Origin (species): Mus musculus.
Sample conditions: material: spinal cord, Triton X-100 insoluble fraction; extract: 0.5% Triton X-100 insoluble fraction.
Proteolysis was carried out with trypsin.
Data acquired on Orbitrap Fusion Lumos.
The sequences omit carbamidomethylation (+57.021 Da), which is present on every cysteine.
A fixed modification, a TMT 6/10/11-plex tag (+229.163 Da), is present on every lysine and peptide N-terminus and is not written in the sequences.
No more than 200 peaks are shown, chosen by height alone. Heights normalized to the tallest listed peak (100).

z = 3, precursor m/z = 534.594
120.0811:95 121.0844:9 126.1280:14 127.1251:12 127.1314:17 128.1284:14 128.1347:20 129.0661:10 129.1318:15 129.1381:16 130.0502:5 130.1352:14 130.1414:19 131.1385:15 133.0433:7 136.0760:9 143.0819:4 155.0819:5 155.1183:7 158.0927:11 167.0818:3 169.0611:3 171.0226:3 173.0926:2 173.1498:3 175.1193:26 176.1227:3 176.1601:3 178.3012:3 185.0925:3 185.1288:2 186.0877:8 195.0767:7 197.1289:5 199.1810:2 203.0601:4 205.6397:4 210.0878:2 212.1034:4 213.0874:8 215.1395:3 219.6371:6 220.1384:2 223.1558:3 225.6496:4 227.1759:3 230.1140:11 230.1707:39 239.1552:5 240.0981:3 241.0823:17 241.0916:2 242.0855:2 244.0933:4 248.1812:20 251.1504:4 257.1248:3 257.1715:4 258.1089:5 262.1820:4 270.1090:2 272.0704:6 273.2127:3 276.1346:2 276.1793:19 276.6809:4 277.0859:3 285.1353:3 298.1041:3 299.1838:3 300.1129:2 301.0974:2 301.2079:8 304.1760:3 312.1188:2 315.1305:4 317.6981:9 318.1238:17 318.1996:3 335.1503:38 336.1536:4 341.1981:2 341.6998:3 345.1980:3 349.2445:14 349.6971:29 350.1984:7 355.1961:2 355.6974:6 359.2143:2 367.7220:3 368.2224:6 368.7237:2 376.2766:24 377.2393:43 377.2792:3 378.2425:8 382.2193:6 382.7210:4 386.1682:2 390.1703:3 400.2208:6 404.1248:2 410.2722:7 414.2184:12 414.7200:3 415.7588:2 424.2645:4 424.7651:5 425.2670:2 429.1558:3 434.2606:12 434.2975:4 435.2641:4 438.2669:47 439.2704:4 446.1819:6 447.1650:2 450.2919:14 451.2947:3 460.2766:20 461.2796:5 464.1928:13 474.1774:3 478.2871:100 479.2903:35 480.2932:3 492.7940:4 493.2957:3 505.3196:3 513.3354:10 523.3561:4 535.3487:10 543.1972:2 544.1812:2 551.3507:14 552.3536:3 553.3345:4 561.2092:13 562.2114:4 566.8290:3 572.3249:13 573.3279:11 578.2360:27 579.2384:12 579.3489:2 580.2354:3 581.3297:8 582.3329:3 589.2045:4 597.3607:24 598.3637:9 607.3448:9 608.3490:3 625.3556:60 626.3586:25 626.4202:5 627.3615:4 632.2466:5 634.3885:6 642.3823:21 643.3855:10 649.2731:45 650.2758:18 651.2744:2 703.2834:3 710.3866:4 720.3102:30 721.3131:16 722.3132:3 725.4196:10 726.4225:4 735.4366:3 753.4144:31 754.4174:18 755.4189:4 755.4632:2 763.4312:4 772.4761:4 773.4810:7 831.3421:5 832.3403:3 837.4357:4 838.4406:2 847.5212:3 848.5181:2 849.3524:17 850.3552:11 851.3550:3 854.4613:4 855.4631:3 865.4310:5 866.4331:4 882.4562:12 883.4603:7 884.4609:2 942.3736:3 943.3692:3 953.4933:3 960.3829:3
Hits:
1) FTFQEAANECR (99%)
Intensity explained: 64% | Cleavages seen: 10 of 10 | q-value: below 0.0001 | Protein: Aggrecan core protein (Acan, Q61282) | Position in protein: 264-274 | Observed mass: 1600.760 Da
Explained peaks: 478.2871 b2 | 120.0811 imm(F) | 625.3556 b3 | 649.2731 y5 | 377.2393 b1 | 230.1707 whole tag | 335.1503 y2 | 479.2903 b2 iso1 | 753.4144 b4 | 720.3102 y6 | 578.2360 y4 | 175.1193 y1 | 626.3586 b3 iso1 | 597.3607 a3 | 128.1347 reporter ion | 460.2766 b2-18 | 130.1414 reporter ion | 650.2758 y5 iso1 | 754.4174 b4 iso1 | 127.1314 reporter ion | 318.1238 y2-17 | 849.3524 y7 | 721.3131 y6 iso1 | 129.1381 reporter ion | 131.1385 reporter ion | 129.1318 reporter ion | 130.1352 reporter ion | 349.2445 a1 | 450.2919 a2 | 126.1280 reporter ion | 128.1284 reporter ion | 561.2092 y4-17 | 464.1928 y3 | 127.1251 reporter ion | 882.4562 b5 | 579.2384 y4 iso1 | 850.3552 y7 iso1 | 230.1140 int(QE-28) | 158.0927 y1-17 | 725.4196 a4 | 121.0844 imm(F) iso1 | 607.3448 b3-18 | 598.3637 a3 iso1 | 378.2425 b1 iso1 | 186.0877 int(AN) | 133.0433 imm(C(cam)) | 883.4603 b5 iso1 | 446.1819 y3-18 | 632.2466 y5-17 | 831.3421 y7-18 | 461.2796 b2-18 iso1 | 865.4310 b5-17 | 258.1089 int(QE) | 854.4613 a5 | 866.4331 b5-17 iso1 | 244.0933 int(NE) | 143.0819 int(AA) | 336.1536 y2 iso1 | 726.4225 a4 iso1 | 562.2114 y4-17 iso1 | 315.1305 int(ANE) | 755.4189 b4 iso2 | 627.3615 b3 iso2 | 855.4631 a5 iso1 | 451.2947 a2 iso1 | 608.3490 b3-18 iso1 | 851.3550 y7 iso2 | 176.1227 y1 iso1 | 257.1248 int(AAN) | 703.2834 y6-17 | 240.0981 int(QE-18) | 480.2932 b2 iso2 | 832.3403 y7-18 iso1 | 722.3132 y6 iso2 | 960.3829 y8-17 | 953.4933 b6 | 651.2744 y5 iso2 | 386.1682 int(EAAN) | 447.1650 y3-17 | 404.1248 int(NEC) | 884.4609 b5 iso2 | 276.1346 int(FQ)